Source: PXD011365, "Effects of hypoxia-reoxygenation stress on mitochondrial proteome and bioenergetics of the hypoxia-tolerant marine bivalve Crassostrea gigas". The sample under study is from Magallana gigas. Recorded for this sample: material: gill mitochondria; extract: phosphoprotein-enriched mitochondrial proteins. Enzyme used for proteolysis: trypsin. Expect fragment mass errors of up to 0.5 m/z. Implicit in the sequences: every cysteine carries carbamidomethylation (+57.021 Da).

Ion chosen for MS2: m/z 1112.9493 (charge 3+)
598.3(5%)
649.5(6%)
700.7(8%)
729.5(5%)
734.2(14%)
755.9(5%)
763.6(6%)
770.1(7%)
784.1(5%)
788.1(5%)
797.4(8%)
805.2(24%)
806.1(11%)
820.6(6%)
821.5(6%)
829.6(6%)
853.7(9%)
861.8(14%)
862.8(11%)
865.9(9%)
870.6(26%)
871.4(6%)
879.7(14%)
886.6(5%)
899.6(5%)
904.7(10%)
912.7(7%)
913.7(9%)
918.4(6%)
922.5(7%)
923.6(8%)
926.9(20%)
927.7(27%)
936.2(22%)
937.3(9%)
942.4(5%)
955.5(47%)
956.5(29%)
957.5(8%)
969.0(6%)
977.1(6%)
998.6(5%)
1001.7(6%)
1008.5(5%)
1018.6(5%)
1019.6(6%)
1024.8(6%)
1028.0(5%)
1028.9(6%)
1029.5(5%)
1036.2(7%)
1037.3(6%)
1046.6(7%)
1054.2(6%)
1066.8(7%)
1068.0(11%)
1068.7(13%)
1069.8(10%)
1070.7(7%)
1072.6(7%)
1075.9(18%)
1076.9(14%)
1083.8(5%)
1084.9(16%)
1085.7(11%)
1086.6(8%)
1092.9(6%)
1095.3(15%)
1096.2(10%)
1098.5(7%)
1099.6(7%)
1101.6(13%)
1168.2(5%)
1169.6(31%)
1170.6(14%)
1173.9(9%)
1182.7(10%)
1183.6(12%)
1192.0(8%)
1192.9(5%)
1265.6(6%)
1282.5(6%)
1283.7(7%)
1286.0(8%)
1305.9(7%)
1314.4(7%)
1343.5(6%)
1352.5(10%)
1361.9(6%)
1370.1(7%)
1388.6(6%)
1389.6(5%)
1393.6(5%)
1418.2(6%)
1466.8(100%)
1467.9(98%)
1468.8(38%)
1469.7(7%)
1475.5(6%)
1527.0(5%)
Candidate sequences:
1. FSPHVLDWLVFAIMTLPSLTIPFLLFYR (90%)
Modified residues: none
Chemical formula: C167H246N34O36S
Theoretical neutral mass: 3335.8185 Da
Bonds covered: 8 of 27
Neutral mass: 3335.826 Da
Peak annotations: 598.3: y4 | 955.5: y7 | 1068.7: y8 | 1169.6: y9 | 1466.8: y12 | 734.2: y12²⁺ | 998.6: y17²⁺ | 879.7: b15²⁺ | 936.2: b16²⁺ | 1028.0: b18²⁺ | 1084.9: b19²⁺ | 870.6: b15-H2O²⁺ | 1182.7: b21-H2O²⁺ | 956.5: y7 M+1 | 1069.8: y8 M+1 | 1170.6: y9 M+1 | 1467.9: y12 M+1